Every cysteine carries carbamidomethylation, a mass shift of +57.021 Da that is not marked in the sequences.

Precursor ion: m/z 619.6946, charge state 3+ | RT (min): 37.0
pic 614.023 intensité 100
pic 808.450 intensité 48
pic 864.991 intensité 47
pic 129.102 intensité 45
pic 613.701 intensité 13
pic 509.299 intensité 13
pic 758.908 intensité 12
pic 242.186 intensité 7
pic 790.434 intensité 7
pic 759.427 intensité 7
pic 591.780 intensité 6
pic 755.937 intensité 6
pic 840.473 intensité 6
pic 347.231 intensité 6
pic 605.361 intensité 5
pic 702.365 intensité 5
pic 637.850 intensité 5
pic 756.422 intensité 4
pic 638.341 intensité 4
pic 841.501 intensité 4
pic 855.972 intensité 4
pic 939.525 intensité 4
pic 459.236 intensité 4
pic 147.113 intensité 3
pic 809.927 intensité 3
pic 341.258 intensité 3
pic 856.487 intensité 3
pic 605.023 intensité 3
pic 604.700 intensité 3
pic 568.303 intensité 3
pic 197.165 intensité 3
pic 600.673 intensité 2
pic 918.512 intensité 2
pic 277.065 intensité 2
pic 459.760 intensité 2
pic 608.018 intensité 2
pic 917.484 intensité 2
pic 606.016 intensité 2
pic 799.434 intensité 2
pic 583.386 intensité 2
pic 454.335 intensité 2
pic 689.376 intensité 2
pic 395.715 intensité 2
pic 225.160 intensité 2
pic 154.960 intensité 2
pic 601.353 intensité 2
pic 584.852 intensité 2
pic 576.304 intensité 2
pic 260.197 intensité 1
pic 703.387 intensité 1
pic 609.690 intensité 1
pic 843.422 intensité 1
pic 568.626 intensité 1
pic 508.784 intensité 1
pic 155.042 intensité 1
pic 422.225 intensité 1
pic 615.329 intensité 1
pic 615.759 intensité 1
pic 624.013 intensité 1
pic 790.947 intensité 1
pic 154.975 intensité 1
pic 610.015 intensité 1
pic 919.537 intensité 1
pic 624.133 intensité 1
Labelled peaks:
147.11  y1 +K
260.20  y2 +L
347.23  y3 +S
576.30  y5 +ND
689.38  y6 +L
790.43  y7 +T
395.72  y7++
918.51  y8 +K
459.76  y8++
509.30  y9++ +V
637.85  y11++ +QE
702.37  y12++ +E
758.91  y13++ +L
808.45  y14++ +V
864.99  y15++ +I
242.19  b2 +KI
341.26  b3 +V
454.34  b4 +L
583.39  b5 +E
840.47  b7 +QE
584.85  b10++ +VKT
755.94  b13++ +LND
799.43  b14++ +S
855.97  b15++ +L
129.10  y1-H2O
856.49  y15-NH3++
225.16  b2-NH3
613.70  precursor-H2O+++
614.02  precursor-NH3+++
Possible identities:
- KIVLEQEVKTLNDSLK	99%
Mods: none
Chemical formula: C82H145N21O27
Calculated monoisotopic mass: 1856.0619 Da
Error: +0.0 ppm
Neutral mass: 1856.062 Da
Residues whose order the peaks leave open: Q6-E7, N12-D13

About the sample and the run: Sample conditions: run type: standard. Fragmentation mode: HCD. Origin: chemical peptide synthesis.